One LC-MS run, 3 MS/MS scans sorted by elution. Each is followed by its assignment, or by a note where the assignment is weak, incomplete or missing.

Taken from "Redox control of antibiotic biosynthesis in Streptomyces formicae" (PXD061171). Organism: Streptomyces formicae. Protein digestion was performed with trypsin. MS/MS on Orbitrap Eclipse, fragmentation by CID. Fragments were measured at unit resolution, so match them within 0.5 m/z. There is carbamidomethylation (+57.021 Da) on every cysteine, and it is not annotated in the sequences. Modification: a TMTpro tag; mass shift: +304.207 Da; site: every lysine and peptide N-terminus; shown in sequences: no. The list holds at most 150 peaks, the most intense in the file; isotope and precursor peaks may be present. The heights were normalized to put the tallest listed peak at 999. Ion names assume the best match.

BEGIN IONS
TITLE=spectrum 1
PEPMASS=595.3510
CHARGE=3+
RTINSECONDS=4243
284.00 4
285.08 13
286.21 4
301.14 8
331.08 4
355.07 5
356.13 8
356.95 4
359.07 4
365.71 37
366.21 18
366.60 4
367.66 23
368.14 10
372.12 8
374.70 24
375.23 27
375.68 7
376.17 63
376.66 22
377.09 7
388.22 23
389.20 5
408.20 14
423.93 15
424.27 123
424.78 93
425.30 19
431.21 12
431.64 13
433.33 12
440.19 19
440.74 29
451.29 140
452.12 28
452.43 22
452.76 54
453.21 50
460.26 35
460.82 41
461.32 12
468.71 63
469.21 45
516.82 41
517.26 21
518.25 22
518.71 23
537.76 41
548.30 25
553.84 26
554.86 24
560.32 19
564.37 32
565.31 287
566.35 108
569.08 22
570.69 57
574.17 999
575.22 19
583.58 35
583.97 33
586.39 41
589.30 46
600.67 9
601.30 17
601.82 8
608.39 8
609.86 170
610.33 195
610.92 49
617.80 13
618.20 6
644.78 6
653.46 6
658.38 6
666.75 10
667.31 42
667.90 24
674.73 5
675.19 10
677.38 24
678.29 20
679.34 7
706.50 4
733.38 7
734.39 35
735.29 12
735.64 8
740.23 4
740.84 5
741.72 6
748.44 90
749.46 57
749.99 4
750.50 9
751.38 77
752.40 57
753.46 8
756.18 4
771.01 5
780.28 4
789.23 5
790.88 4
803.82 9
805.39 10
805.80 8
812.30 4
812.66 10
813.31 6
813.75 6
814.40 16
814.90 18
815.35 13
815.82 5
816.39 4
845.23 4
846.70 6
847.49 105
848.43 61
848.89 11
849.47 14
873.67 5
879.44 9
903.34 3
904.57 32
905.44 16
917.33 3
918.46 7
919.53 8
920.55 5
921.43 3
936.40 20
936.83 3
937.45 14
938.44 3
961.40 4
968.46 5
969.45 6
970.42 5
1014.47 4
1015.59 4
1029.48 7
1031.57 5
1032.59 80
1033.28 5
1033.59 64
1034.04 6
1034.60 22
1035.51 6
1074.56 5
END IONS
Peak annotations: y1 +K = 451.29 | y2 +N = 565.31 | y3 +W = 751.38 | y5^2 +GQ = 468.71 | y6^2 +V = 518.25 | y7^2 +A = 553.84 | b4 = 677.38 | b5 +A = 748.44 | b5^2 = 374.70 | b6 +V = 847.49 | b6^2 = 424.27 | b7 +G = 904.57 | b7^2 = 452.76 | b8 +Q = 1032.59 | b8^2 = 516.82 | b9^2 +W = 610.33 | y3-NH3 = 734.39 | y1+i = 452.12 | y2+i = 566.35 | y3-NH3+i = 735.29 | b5+i = 749.46 | b6+i = 848.43 | b7+i = 905.44
Proposed peptide: LSATAVGQWNK selected as M+1 (0.99)
Modified residues: only the fixed ones
Bond coverage: 7 of 10
Organism: Streptomyces formicae

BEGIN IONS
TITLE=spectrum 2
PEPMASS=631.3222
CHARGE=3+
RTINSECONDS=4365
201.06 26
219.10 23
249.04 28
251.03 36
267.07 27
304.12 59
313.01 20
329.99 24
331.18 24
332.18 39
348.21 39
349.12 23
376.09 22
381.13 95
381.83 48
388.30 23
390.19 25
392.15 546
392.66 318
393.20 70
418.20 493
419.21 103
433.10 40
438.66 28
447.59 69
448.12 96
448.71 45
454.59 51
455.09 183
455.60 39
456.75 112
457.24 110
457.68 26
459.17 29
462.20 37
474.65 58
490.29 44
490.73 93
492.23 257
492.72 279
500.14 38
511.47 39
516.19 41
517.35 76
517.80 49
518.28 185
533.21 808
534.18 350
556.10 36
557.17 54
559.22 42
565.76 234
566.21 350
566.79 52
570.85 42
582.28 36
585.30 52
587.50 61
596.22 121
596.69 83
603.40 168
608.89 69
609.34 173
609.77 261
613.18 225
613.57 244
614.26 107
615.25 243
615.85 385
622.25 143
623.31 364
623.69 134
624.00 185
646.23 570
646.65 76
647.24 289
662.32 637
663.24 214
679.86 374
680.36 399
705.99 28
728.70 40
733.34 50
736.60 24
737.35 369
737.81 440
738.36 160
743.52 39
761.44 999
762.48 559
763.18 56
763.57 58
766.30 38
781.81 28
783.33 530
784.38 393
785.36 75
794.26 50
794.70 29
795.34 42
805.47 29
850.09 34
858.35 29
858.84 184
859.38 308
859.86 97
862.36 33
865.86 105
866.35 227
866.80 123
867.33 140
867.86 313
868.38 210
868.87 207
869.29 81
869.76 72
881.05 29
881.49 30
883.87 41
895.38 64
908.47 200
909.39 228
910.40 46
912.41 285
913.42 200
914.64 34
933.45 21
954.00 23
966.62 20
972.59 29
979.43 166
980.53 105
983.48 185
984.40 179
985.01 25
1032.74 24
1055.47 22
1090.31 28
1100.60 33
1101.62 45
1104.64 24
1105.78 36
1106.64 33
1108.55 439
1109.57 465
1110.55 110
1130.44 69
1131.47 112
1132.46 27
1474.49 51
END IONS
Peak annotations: y2 +ER = 304.12 | y4 +DN(deam) = 534.18 | y5 +L = 647.24 | y6^2 +H = 392.66 | y7^2 +E = 457.24 | y8^2 +A = 492.72 | y9 +F = 1131.47 | y9^2 = 566.21 | y10^2 +V = 615.85 | b1 +I = 418.20 | b2 +D = 533.21 | b3 +E = 662.32 | b4 +V = 761.44 | b5 +F = 908.47 | b6 +A = 979.43 | b6^2 = 490.73 | b7 +E = 1108.55 | b8^2 +H = 623.31 | b9^2 +L = 679.86 | b10^2 +D = 737.35 | b12^2 +N(deam)E = 859.38 | y4-H2O = 516.19 | b3+i = 663.24 | b4+i = 762.48 | b6+i = 980.53 | y9+i = 1132.46
Proposed peptide: IDEVFAEHLDN(deam)ER (0.55) or IDEVFAEHLDNER selected as M+1 (0.35)
Organism: Streptomyces formicae

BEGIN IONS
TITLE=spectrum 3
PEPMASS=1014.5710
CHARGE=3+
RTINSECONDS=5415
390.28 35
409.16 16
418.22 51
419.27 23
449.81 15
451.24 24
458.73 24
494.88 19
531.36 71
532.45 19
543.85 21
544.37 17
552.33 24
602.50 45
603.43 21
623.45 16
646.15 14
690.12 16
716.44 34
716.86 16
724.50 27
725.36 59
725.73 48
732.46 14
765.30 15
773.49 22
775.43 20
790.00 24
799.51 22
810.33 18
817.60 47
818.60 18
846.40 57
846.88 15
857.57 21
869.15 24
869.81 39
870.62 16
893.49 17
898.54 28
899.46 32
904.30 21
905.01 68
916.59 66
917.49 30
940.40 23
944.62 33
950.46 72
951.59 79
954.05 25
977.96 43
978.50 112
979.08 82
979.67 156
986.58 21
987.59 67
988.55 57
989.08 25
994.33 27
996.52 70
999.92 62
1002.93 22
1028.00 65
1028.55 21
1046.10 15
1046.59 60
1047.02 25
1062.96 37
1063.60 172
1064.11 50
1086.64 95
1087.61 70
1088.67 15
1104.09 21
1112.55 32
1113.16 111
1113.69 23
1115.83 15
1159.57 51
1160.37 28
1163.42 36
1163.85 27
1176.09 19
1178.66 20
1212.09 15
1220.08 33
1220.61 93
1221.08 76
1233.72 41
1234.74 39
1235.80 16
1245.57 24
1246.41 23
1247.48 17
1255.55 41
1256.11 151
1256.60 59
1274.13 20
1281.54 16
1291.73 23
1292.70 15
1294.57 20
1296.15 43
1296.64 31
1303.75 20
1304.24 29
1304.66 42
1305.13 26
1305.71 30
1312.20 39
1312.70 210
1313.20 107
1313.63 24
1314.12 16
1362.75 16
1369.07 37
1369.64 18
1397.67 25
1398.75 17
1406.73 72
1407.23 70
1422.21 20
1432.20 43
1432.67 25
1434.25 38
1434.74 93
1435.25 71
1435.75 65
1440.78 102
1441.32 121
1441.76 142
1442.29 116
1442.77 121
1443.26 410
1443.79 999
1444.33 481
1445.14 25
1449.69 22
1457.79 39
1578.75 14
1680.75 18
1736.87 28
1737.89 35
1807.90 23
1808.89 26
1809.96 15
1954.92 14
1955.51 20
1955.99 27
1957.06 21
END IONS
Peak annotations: y1 +K = 451.24 | y2 +T = 552.33 | y4 +TA = 724.50 | y6 +PE = 950.46 | y14 = 1737.89 | y15^2 +A = 905.01 | y16 +F = 1955.99 | y16^2 = 978.50 | y17^2 +V = 1028.00 | y18^2 +A = 1063.60 | y19^2 +V = 1113.16 | y21^2 +NT = 1220.61 | y22^2 +A = 1256.11 | y23^2 +L = 1312.70 | b1 +L = 418.22 | b2 +L = 531.36 | b3 +A = 602.50 | b4 +N = 716.44 | b5 +T = 817.60 | b6 +V = 916.59 | b7 +A = 987.59 | b8 +V = 1086.64 | b9 +F = 1233.72 | b18^2 = 1046.59 | b23^2 = 1296.15 | b5-H2O = 799.51 | b6-H2O = 898.54 | a1 = 390.28 | b2+i = 532.45 | b3+i = 603.43 | b5+i = 818.60 | b6+i = 917.49 | b8+i = 1087.61 | b9+i = 1234.74 | y16+i = 1957.06
Proposed peptide: LLANTVAVFAGTEASN(deam)ARPETATK (0.80) or LLANTVAVFAGTEASNARPETATK selected as M+1 (0.10)
Organism: Streptomyces formicae